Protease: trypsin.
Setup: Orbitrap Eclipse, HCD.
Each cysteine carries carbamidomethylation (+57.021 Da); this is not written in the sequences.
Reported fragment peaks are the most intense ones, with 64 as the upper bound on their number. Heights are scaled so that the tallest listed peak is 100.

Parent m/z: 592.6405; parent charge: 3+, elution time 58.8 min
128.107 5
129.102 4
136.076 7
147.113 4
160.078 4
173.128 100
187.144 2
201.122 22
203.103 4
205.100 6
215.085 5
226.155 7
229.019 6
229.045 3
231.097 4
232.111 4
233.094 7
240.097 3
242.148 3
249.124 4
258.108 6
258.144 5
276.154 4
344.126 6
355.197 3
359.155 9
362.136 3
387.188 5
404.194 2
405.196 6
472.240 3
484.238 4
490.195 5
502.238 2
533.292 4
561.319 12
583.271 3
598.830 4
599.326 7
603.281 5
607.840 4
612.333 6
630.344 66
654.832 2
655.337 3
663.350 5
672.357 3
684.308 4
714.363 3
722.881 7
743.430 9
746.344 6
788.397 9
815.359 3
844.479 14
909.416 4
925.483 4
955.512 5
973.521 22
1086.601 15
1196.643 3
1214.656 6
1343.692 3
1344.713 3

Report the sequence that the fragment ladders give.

Precursor neutral mass is 1774.900 Da (m/z 592.6405, charge state 3+).

y ladder as read from the C-terminus, with water plus a proton (19.018) as the base:
y1 147.113: +128.095 = K
y2 276.154: +129.041 = E
y3 405.196: +129.042 = E
y4 533.292: +128.096 = K
y5 630.344: +97.052 = P
y6 743.430: +113.086 = L/I
y7 844.479: +101.049 = T
y8 973.521: +129.042 = E
y9 1086.601: +113.080 = L/I
y10 1214.656: +128.055 = Q
y11 1343.692: +129.036 = E
Step from the last y ion to MH+: 432.21 = a stretch that the mass alone does not identify

Result: [432.21 Da]EQLETLPKEEK, incomplete where a mass is shown. I and L are not distinguished.

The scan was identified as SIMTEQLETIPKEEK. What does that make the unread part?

Gap 432.21 -> SIMT (432.204)
The peptide's calculated mass is 1774.902 Da.

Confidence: confident
Ion assignments:
129.102: y1-18
147.113: y1
173.128: a2
201.122: b2
203.103: y3(2+)
205.100: internal-MT-28
215.085: internal-MT-18
226.155: internal-PK
231.097: internal-TE
233.094: internal-MT
240.097: internal-EQ-18
242.148: internal-QL
258.108: internal-EQ
258.144: y2-18
276.154: y2
344.126: internal-MTE-18
355.197: internal-PKE
359.155: internal-TEQ
362.136: internal-MTE
387.188: y3-18
405.196: y3
472.240: internal-TEQL
484.238: internal-PKEE
490.195: internal-MTEQ
533.292: y4
598.830: y10-18(2+)
599.326: y10-17(2+)
607.840: y10(2+)
612.333: y5-18
630.344: y5
663.350: y11-18(2+)
672.357: y11(2+)
714.363: y12-17(2+)
722.881: y12(2+)
743.430: y6
788.397: y13(2+)
844.479: y7
955.512: y8-18
973.521: y8
1086.601: y9
1196.643: y10-18
1214.656: y10
1343.692: y11